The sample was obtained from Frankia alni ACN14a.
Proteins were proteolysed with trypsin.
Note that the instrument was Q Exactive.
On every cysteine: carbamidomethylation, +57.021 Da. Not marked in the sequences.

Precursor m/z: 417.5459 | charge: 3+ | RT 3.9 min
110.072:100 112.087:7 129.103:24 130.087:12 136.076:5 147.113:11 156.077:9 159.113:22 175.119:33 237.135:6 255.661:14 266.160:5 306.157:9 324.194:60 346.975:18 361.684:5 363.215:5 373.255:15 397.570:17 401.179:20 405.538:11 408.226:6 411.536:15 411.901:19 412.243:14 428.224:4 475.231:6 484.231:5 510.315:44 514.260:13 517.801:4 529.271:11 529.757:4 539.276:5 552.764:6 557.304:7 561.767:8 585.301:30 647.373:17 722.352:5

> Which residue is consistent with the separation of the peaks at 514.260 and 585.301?
The separation is 71.041, consistent with alanine (A) at residue mass 71.037.

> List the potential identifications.
#1 REDLAHTGSHK: very high

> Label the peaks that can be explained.
110.07 is imm H, 112.09 is imm R-NH3, 129.10 is y1-H2O, 130.09 is y1-NH3, 147.11 is y1, 266.16 is y2-H2O, 361.68 is b6^2+, 401.18 is b3, 411.54 is precursor-H2O^3+, 428.22 is y4, 475.23 is b9-H2O^2+, 484.23 is b9^2+, 514.26 is b4, 529.27 is y5, 552.76 is b10^2+, 557.30 is a5, 585.30 is b5, 722.35 is b6